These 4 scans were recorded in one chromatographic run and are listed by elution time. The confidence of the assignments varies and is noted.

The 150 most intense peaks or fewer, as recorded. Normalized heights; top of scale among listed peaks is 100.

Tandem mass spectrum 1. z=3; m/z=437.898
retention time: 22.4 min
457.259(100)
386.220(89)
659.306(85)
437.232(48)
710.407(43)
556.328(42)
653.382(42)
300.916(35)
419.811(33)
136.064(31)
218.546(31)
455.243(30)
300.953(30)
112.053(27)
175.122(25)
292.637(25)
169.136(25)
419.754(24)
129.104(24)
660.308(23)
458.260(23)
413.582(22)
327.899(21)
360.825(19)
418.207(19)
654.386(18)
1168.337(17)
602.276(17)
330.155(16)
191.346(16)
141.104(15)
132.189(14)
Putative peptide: [+57.0215]-RPGSM[+15.9949]GPVAPNR (0.70)
Peaks accounted for: 175.122 (y1); 386.220 (y3); 457.259 (y4); 556.328 (y5); 653.382 (y6); 710.407 (y7); 455.243 (b4); 602.276 (b5); 659.306 (b6); 330.155 (b6 2+); 292.637 (b5-H2O 2+); 458.260 (y4 13C); 654.386 (y6 13C); 660.308 (b6 13C)

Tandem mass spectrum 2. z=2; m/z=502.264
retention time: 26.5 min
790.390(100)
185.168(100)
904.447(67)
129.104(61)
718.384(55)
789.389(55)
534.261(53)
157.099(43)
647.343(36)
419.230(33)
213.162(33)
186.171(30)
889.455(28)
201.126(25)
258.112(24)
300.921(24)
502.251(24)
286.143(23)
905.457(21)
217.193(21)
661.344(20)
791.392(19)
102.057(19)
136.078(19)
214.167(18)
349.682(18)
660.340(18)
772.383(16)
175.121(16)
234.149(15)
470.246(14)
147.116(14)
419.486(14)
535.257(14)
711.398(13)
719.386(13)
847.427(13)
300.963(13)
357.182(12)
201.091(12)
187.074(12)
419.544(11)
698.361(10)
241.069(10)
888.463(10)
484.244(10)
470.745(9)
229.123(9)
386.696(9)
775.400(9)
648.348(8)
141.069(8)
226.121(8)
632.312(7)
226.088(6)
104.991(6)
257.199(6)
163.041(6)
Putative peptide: VGEAIDGGASK (0.99)
Mods: none
Source protein: Cell wall protein (CNY62_07705, A0A1D2LPM3)
Residues: 34-44
Peaks accounted for: 147.116 (y1); 234.149 (y2); 419.230 (y5); 534.261 (y6); 647.343 (y7); 718.384 (y8); 847.427 (y9); 904.447 (y10); 157.099 (b2); 286.143 (b3); 357.182 (b4); 129.104 (a2); 258.112 (internal GEA); 102.057 (Imm-E); 648.348 (y7 13C); 719.386 (y8 13C); 905.457 (y10 13C)

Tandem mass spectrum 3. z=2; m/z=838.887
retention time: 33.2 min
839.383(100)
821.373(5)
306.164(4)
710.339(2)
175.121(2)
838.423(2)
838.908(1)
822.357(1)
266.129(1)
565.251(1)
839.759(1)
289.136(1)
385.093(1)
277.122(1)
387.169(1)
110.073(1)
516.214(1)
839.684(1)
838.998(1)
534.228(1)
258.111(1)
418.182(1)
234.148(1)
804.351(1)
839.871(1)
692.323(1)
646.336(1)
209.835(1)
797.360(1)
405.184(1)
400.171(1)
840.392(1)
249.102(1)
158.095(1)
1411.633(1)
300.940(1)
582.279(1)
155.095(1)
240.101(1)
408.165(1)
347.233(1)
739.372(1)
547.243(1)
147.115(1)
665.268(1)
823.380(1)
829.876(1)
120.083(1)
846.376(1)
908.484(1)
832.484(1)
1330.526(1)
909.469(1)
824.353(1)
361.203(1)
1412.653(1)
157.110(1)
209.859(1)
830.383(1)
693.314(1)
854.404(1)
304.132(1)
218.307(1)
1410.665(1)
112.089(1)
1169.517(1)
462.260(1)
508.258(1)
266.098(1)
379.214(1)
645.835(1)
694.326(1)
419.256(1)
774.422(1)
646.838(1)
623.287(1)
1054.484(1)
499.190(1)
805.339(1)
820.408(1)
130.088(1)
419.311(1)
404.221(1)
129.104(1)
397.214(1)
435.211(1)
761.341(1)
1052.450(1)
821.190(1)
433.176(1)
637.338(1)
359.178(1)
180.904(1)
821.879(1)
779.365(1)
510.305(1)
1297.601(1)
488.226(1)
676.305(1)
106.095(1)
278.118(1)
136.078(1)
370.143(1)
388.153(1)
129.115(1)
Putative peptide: HQLEDAEN[+0.9840]NYDLSK (0.85); alternatively HQLEDAENN[+0.9840]YDLSK (0.05)
Localization is not certain.
Mods: deamidation on N8
Source protein: Chaperone protein ClpB (clpB, A0A2X0QM83)
Residues: 483-496
Peaks accounted for (top candidate): 147.115 (y1); 234.148 (y2); 347.233 (y3); 462.260 (y4); 739.372 (y6); 854.404 (y7); 1054.484 (y9); 1169.517 (y10); 1411.633 (y12); 266.129 (b2); 379.214 (b3); 508.258 (b4); 623.287 (b5); 694.326 (b6); 1052.450 (b9); 1330.526 (b11); 129.104 (y1-H2O); 130.088 (y1-NH3); 761.341 (y13-H2O 2+); 249.102 (b2-NH3); 361.203 (b3-H2O); 829.876 (precursor-H2O 2+); 110.073 (Imm-H); 136.078 (Imm-Y); 830.383 (precursor-H2O 2+ 13C)

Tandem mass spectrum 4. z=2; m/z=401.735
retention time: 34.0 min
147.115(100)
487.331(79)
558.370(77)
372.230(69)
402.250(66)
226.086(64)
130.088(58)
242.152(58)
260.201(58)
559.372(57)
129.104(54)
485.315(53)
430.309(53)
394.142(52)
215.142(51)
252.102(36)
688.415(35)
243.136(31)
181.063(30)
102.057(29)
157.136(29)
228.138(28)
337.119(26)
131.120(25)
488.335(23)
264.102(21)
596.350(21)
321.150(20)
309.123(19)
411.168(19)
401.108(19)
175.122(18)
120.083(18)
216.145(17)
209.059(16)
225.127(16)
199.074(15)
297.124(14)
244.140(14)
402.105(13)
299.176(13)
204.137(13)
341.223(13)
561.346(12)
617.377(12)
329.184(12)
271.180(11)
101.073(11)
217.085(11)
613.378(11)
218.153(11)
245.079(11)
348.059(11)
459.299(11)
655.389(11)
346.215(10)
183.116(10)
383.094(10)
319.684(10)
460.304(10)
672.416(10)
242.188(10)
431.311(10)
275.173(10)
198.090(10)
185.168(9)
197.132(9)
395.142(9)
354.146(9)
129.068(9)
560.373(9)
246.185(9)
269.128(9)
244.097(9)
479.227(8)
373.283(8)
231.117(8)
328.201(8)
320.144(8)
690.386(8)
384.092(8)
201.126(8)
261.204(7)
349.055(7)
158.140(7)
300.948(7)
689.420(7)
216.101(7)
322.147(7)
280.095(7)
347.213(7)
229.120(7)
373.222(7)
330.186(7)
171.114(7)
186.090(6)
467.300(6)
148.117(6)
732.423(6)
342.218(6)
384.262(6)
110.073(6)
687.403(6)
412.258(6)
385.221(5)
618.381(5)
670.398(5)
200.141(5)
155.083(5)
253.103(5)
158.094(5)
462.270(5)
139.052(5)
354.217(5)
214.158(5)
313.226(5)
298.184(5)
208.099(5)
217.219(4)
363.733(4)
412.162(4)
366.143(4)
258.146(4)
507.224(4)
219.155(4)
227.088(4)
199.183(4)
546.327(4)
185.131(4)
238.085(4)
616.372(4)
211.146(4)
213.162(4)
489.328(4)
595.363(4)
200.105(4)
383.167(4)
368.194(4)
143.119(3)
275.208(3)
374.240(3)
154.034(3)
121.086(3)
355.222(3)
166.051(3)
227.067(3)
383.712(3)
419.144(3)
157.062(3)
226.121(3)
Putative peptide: ENAGGLLK via the M+1 peak (0.99)
Mods: none
Source protein: Phenylalanine--tRNA ligase beta subunit (pheT, A0A1D2L887)
Residues: 738-745
Peaks accounted for: 147.115 (y1); 260.201 (y2); 373.283 (y3); 430.309 (y4); 487.331 (y5); 558.370 (y6); 672.416 (y7); 244.097 (b2); 129.104 (y1-H2O); 130.088 (y1-NH3); 242.188 (y2-H2O); 655.389 (y7-NH3); 328.201 (y7-NH3 2+); 226.086 (b2-H2O); 227.067 (b2-NH3); 297.124 (b3-H2O); 354.146 (b4-H2O); 411.168 (b5-H2O); 102.057 (a1); 216.101 (a2); 186.090 (internal AGG); 228.138 (internal GGL); 299.176 (internal AGGL); 341.223 (internal GGLL); 148.117 (y1 13C); 227.088 (b2-H2O 13C); 261.204 (y2 13C); 431.311 (y4 13C); 488.335 (y5 13C); 559.372 (y6 13C); 560.373 (y6 13C2)

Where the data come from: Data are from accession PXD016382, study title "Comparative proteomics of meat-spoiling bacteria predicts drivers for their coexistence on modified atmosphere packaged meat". The sample: material: bacterial cells; medium: meat simulation medium; time: exponential growth phase. The digesting enzyme was trypsin. Instrument and fragmentation method: Q Exactive HF-X, HCD.